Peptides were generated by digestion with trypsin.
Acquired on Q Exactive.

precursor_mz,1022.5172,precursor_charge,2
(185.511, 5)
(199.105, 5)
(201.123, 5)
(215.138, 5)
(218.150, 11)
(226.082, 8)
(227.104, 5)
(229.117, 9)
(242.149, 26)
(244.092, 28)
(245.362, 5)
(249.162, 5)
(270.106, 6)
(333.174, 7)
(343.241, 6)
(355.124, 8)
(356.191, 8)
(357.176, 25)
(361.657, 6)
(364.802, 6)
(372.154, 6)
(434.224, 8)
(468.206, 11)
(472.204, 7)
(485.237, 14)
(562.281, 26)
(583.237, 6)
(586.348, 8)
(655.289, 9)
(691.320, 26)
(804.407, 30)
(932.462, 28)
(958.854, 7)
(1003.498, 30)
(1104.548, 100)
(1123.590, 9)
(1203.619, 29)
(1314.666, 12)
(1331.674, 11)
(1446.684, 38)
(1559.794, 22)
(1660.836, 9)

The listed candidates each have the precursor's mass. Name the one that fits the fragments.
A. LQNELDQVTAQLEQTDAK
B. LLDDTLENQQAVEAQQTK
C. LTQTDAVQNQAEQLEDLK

It's A: LQNELDQVTAQLEQTDAK. The counts of b and y ions that match are 16 for A, 0 for B and 1 for C.

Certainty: confident, 99%
Peak identities: 201.123 y2-NH3, 218.150 y2, 226.082 internal NE-H2O, 229.117 internal LD, 242.149 b2, 244.092 internal NE, 333.174 y3, 356.191 b3, 357.176 internal NEL, 434.224 y4, 468.206 b4-NH3, 472.204 internal NELD, 485.237 b4, 562.281 y5, 691.320 y6, 804.407 y7, 932.462 y8, 1003.498 y9, 1104.548 y10, 1203.619 y11, 1314.666 y12-NH3, 1331.674 y12, 1446.684 y13, 1559.794 y14